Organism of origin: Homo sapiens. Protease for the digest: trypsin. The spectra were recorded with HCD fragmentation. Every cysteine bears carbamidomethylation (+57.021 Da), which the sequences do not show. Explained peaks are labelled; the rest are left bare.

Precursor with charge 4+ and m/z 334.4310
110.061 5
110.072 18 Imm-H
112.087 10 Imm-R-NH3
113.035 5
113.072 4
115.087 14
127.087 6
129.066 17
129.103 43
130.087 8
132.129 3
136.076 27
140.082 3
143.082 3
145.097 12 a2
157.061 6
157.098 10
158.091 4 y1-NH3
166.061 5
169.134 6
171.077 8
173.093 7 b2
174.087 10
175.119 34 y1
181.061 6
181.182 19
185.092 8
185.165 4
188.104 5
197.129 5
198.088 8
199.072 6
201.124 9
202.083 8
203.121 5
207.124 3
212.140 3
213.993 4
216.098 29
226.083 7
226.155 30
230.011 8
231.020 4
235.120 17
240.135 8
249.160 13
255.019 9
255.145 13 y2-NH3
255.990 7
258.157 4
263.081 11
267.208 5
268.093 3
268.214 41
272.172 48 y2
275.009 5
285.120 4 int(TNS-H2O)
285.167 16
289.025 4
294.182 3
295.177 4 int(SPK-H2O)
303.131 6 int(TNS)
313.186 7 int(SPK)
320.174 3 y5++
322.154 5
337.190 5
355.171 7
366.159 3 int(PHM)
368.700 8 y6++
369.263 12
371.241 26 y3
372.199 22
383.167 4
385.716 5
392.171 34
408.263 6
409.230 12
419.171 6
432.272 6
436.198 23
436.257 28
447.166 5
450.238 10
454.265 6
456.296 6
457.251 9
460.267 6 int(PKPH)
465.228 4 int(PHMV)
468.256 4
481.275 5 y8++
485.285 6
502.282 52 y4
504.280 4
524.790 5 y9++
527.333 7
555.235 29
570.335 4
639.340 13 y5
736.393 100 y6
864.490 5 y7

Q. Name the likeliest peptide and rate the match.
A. ATNSPKPHMVPR, confident

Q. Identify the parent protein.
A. Ankyrin repeat domain-containing protein 17 (ANKRD17, O75179), residues 1937 to 1948.

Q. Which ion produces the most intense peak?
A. m/z 736.393 corresponds to y6, i.e. the last 6 residues (PHMVPR), charge 1+.